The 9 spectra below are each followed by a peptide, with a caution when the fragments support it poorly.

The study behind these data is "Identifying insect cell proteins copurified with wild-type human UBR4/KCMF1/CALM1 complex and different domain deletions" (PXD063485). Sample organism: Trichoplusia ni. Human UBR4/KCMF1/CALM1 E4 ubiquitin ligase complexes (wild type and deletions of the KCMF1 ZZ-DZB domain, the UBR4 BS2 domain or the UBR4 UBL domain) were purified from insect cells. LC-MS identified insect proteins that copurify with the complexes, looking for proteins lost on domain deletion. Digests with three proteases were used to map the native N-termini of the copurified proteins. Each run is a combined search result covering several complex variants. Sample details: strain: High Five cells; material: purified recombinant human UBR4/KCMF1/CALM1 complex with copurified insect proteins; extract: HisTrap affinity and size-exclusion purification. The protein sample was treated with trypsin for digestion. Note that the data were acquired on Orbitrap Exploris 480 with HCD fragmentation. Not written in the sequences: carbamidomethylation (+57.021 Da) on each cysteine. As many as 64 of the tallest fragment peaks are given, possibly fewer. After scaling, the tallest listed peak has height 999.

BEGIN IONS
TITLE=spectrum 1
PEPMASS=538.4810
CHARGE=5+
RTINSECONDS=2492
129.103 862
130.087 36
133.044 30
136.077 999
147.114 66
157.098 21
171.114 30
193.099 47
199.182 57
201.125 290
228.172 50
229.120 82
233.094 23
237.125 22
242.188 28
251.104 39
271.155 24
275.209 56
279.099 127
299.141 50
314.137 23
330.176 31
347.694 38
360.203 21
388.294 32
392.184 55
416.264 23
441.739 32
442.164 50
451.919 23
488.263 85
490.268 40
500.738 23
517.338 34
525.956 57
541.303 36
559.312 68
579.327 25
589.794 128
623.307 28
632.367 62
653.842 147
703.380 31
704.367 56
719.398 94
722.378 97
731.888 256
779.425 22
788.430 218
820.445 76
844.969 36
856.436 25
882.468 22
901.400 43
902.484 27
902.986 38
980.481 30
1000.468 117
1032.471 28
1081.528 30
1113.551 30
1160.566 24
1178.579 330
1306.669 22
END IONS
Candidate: VKETTYYDILGVKPTCTSDELKK (99%)
Mass error: -1.5 ppm; Neutral mass: 2687.369 Da
Peak labels: 129.103 = y1-H2O, 130.087 = y1-NH3, 133.044 = imm(C(cam)), 136.077 = imm(Y), 147.114 = y1, 157.098 = int(GV), 171.114 = int(LG), 201.125 = int(DI-CO), 228.172 = b2, 229.120 = int(DI), 242.188 = int(LK), 251.104 = int(YD-CO), 271.155 = b5-H2O 2+, 275.209 = y2, 279.099 = int(YD), 360.203 = y6 2+, 388.294 = y3, 392.184 = int(YDI), 442.164 = int(YYD), 488.263 = y13 3+, 500.738 = b8 2+, 517.338 = y4, 525.956 = y14 3+, 541.303 = b5-H2O, 559.312 = b5, 589.794 = y10 2+, 632.367 = y5, 653.842 = y11 2+, 703.380 = y12 2+, 704.367 = b6-H2O, 719.398 = y6, 722.378 = b6, 731.888 = y13 2+, 779.425 = y14-H2O 2+, 788.430 = y14 2+, 820.445 = y7, 844.969 = y15 2+, 902.484 = y16 2+, 902.986 = y16 2+ iso1, 980.481 = y8, 1000.468 = b8, 1081.528 = y9, 1113.551 = b9, 1160.566 = y10-H2O, 1178.579 = y10, 1306.669 = y11

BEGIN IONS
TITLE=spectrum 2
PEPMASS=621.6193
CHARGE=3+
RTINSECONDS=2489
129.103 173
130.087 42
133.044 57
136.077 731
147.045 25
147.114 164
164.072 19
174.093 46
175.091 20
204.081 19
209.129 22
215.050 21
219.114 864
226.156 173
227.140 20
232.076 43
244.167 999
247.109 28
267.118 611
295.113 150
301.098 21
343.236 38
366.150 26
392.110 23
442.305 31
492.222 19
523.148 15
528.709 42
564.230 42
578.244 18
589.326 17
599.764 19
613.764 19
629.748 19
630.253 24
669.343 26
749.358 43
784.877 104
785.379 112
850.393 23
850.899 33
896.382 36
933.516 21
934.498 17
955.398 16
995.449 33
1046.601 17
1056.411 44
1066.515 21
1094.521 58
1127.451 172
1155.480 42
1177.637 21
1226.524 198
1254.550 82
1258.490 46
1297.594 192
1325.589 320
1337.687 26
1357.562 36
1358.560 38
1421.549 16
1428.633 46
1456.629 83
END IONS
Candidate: YMACCMLYRGDVVPK (99%)
Mass error: +0.7 ppm; Neutral mass: 1861.836 Da
Peak labels: 129.103 = y1-H2O, 130.087 = y1-NH3, 133.044 = imm(C(cam)), 136.077 = imm(Y), 147.114 = y1, 204.081 = int(AC-CO), 226.156 = y2-H2O, 227.140 = y2-NH3, 232.076 = int(AC), 244.167 = y2, 267.118 = a2, 295.113 = b2, 343.236 = y3, 366.150 = b3, 392.110 = int(ACC), 442.305 = y4, 492.222 = int(YRGD), 523.148 = int(MACC), 589.326 = y10 2+, 669.343 = y11 2+, 749.358 = y12 2+, 784.877 = y13 2+, 785.379 = y13 2+ iso1, 850.393 = y14 2+, 850.899 = y14 2+ iso1, 933.516 = y8, 1046.601 = y9, 1177.637 = y10, 1337.687 = y11, 1421.549 = b11

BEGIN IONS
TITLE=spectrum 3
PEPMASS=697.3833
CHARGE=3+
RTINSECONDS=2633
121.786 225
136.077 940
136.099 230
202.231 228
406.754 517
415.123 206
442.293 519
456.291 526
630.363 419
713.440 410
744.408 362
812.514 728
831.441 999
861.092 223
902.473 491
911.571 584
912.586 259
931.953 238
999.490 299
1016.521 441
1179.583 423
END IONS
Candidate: KSRIIDVVYNASNNELVR (90%)
Mass error: +0.0 ppm; Neutral mass: 2089.128 Da
Peak labels: 136.077 = imm(Y), 406.754 = b7 2+, 456.291 = b8 2+, 630.363 = y5, 713.440 = b6, 744.408 = y6, 812.514 = b7, 831.441 = y7, 902.473 = y8, 911.571 = b8, 999.490 = y9-NH3, 1016.521 = y9, 1179.583 = y10

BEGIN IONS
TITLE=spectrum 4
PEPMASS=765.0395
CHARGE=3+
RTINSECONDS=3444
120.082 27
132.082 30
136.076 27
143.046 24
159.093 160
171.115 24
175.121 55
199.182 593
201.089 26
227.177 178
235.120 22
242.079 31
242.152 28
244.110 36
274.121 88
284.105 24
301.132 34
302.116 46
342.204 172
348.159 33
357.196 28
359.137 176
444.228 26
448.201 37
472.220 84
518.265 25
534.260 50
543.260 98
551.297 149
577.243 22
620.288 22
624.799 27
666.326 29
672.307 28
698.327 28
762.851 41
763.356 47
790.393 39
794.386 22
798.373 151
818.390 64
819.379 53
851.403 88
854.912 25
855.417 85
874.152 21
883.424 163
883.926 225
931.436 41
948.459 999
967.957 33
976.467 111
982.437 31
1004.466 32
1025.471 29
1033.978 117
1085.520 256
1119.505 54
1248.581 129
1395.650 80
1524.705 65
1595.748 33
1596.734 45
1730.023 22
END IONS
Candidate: LIDWGLAEFYHPGQDYNVR (99%)
Mass error: +0.1 ppm; Neutral mass: 2292.097 Da
Peak labels: 120.082 = imm(F), 136.076 = imm(Y), 159.093 = imm(W), 171.115 = int(GL), 175.121 = y1, 199.182 = a2, 201.089 = int(AE), 227.177 = b2, 235.120 = int(HP), 242.152 = int(GLA), 244.110 = int(WG), 274.121 = int(DW-CO), 301.132 = int(YH), 302.116 = int(DW), 342.204 = b3, 348.159 = int(AEF), 357.196 = int(WGL), 359.137 = int(DWG), 448.201 = int(FYH), 472.220 = int(IDWG), 543.260 = y9 2+, 551.297 = y4, 577.243 = int(EFYH), 624.799 = y10 2+, 666.326 = y5, 698.327 = y11 2+, 762.851 = y12 2+, 763.356 = y12 2+ iso1, 794.386 = y6, 798.373 = y13 2+, 851.403 = y7, 854.912 = y14 2+, 883.424 = y15 2+, 883.926 = y15 2+ iso1, 931.436 = y8-NH3, 948.459 = y8, 967.957 = y16-NH3 2+, 976.467 = y16 2+, 1025.471 = y17-NH3 2+, 1033.978 = y17 2+, 1085.520 = y9, 1248.581 = y10, 1395.650 = y11, 1524.705 = y12, 1595.748 = y13

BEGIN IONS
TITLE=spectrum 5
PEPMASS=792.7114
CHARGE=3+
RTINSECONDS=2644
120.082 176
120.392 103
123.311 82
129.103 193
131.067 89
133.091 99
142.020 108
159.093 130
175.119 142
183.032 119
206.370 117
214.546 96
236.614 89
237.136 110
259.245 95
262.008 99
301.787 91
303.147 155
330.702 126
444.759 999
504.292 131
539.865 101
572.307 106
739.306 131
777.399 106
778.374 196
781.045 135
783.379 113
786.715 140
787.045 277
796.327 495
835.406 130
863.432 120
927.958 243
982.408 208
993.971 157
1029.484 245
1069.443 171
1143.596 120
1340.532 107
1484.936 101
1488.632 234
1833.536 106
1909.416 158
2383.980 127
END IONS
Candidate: YRALRLDTGNFSWGSECSTR (90%)
Mass error: +2.0 ppm; Neutral mass: 2375.112 Da
Peak labels: 120.082 = imm(F), 159.093 = imm(W), 175.119 = y1, 303.147 = b2-NH3, 330.702 = b5 2+, 444.759 = b7 2+, 504.292 = b4, 572.307 = b10-NH3 2+, 739.306 = y6, 786.715 = precursor-H2O 3+, 787.045 = precursor-NH3 3+, 796.327 = y7, 982.408 = y8, 1069.443 = y9, 1143.596 = b10-NH3, 1488.632 = y13

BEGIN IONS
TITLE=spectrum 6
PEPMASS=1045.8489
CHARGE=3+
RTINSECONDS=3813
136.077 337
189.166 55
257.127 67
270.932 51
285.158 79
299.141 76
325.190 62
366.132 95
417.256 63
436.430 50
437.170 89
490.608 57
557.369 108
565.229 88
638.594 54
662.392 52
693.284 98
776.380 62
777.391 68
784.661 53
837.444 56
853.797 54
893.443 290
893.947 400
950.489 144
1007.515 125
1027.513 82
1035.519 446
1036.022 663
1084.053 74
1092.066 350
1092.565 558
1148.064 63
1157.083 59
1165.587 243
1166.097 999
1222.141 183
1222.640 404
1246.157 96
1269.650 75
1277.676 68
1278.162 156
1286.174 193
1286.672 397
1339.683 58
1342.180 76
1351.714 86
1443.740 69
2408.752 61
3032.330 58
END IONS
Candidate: YSDAQQLFLGNLPHCATEEELRALFGR (90%)
Mass error: +0.2 ppm; Neutral mass: 3134.525 Da
Peak labels: 136.077 = imm(Y), 285.158 = int(LGN), 325.190 = int(NLP), 366.132 = b3, 437.170 = b4, 565.229 = b5, 693.284 = b6, 776.380 = y13 2+, 893.443 = y15 2+, 893.947 = y15 2+ iso1, 1035.519 = y18 2+, 1036.022 = y18 2+ iso1, 1092.066 = y19 2+, 1092.565 = y19 2+ iso1, 1157.083 = y20-NH3 2+, 1165.587 = y20 2+, 1222.141 = y21 2+, 1222.640 = y21 2+ iso1, 1286.174 = y22 2+, 1286.672 = y22 2+ iso1

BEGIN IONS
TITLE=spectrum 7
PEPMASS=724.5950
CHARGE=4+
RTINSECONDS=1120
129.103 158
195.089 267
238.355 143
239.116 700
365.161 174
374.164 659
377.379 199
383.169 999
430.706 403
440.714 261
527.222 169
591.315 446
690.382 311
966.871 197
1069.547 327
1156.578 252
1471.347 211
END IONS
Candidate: THSSQHSIASSSSSQNLSNQHVSQTQK (60%)
Neutral mass: 2894.351 Da
Peak labels: 129.103 = y1-H2O, 239.116 = b2, 374.164 = b7-H2O 2+, 383.169 = b7 2+, 430.706 = b8-H2O 2+, 591.315 = y5, 690.382 = y6, 1069.547 = y9, 1156.578 = y10

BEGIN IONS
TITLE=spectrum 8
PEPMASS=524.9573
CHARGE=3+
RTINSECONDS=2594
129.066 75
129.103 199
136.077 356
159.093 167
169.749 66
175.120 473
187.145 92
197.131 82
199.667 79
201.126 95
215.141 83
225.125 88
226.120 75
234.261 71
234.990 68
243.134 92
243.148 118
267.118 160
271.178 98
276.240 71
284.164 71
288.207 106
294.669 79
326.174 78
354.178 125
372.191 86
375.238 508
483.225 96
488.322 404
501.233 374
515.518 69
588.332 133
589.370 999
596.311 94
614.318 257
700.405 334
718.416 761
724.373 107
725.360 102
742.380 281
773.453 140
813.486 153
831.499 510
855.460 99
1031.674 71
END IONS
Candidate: NKEELQLETLSIR (99%)
Mass error: -1.2 ppm; Neutral mass: 1571.850 Da
Peak labels: 175.120 = y1, 187.145 = int(TL-CO), 197.131 = int(TL-H2O), 201.126 = int(LS), 215.141 = int(TL), 225.125 = int(EL-H2O), 226.120 = b2-NH3, 243.134 = int(EL), 243.148 = b2, 271.178 = y2-NH3, 288.207 = y2, 354.178 = b3-H2O, 372.191 = b3, 375.238 = y3, 483.225 = b4-H2O, 488.322 = y4, 501.233 = b4, 589.370 = y5, 596.311 = b5-H2O, 614.318 = b5, 700.405 = y6-H2O, 718.416 = y6, 724.373 = b6-H2O, 742.380 = b6, 813.486 = y7-H2O, 831.499 = y7, 855.460 = b7

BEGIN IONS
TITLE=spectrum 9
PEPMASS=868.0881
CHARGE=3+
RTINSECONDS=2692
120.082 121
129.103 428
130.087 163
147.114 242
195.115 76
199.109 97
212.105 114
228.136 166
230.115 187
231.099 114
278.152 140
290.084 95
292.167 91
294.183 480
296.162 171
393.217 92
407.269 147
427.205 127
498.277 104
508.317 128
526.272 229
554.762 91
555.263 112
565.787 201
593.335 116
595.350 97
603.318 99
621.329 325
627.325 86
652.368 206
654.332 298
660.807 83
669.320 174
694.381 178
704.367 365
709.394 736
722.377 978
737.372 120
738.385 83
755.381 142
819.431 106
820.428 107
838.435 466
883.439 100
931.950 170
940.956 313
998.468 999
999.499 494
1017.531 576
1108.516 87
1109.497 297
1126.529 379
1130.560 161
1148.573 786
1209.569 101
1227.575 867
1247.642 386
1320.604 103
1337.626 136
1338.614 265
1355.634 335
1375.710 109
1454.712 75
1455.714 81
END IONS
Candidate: KYTEVTPPTMVQTQCEGGSTLFK (99%)
Mass error: -1.2 ppm; Neutral mass: 2601.242 Da
Peak labels: 120.082 = imm(F), 129.103 = y1-H2O, 130.087 = y1-NH3, 147.114 = y1, 195.115 = int(PP), 199.109 = int(TP), 212.105 = int(QT-H2O), 228.136 = int(VQ), 230.115 = int(QT), 231.099 = int(TE), 278.152 = int(TPP-H2O), 290.084 = int(CE), 292.167 = b2, 294.183 = y2, 296.162 = int(TPP), 393.217 = b3, 407.269 = y3, 427.205 = int(PPTM), 508.317 = y4, 526.272 = int(PPTMV), 554.762 = y10-H2O 2+, 555.263 = y10-H2O 2+ iso1, 565.787 = b10-H2O 2+, 593.335 = a5, 595.350 = y5, 603.318 = b5-H2O, 621.329 = b5, 652.368 = y6, 654.332 = int(PPTMVQ), 669.320 = y12-H2O 2+, 694.381 = a6, 704.367 = b6-H2O, 709.394 = y7, 722.377 = b6, 819.431 = b7, 820.428 = y8-H2O, 838.435 = y8, 931.950 = y17-H2O 2+, 940.956 = y17 2+, 998.468 = y9, 1017.531 = b9, 1108.516 = y10-H2O, 1109.497 = y10-NH3, 1126.529 = y10, 1130.560 = b10-H2O, 1148.573 = b10, 1209.569 = y11-H2O, 1227.575 = y11, 1247.642 = b11, 1337.626 = y12-H2O, 1338.614 = y12-NH3, 1355.634 = y12, 1375.710 = b12, 1454.712 = y13, 1455.714 = y13 iso1